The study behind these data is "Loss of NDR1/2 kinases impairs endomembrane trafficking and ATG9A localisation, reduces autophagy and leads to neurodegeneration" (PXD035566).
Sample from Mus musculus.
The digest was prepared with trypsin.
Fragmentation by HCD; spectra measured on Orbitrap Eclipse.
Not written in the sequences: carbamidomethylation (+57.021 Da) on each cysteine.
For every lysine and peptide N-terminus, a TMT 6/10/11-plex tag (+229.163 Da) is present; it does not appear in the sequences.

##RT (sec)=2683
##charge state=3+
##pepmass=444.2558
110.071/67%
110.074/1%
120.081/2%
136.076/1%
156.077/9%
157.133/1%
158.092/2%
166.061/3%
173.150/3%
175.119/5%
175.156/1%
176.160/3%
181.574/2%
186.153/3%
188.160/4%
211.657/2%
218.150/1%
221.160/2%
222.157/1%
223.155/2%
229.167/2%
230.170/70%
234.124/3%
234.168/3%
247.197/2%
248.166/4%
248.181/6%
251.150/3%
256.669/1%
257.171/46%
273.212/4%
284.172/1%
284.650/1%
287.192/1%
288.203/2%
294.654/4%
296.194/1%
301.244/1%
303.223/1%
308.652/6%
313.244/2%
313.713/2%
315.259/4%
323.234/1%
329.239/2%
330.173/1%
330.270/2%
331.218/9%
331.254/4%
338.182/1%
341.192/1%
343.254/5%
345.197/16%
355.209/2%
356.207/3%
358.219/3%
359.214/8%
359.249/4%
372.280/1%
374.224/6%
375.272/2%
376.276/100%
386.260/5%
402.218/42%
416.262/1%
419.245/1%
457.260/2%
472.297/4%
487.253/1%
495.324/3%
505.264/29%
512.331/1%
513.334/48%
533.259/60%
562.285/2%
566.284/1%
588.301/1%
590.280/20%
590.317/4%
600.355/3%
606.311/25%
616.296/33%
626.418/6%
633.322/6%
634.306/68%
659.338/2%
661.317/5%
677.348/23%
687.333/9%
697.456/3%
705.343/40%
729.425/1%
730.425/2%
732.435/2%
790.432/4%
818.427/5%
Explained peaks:
mz,ion
110.071,H immonium
223.155,int LH-CO
230.170,whole tag
251.150,int LH
257.171,y2++
313.713,y3++
345.197,b1
359.249,y1-NH3
374.224,a2
376.276,y1
402.218,b2
495.324,y2-H2O
505.264,a3
513.334,y2
533.259,b3
606.311,a4
616.296,b4-H2O
626.418,y3
634.306,b4
677.348,a5
687.333,b5-H2O
697.456,y4
705.343,b5
790.432,a6
818.427,b6
Best candidate: DGMTALHK
How sure: 0.99
Modified residues: only the fixed ones
Formula: C52[13C]8H101N13[15N]2O16S
Theoretical neutral mass: 1329.7481 Da
Mass error: -1.9 ppm
Intensity explained: 78%
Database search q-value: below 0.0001
Precursor neutral mass: 1329.746 Da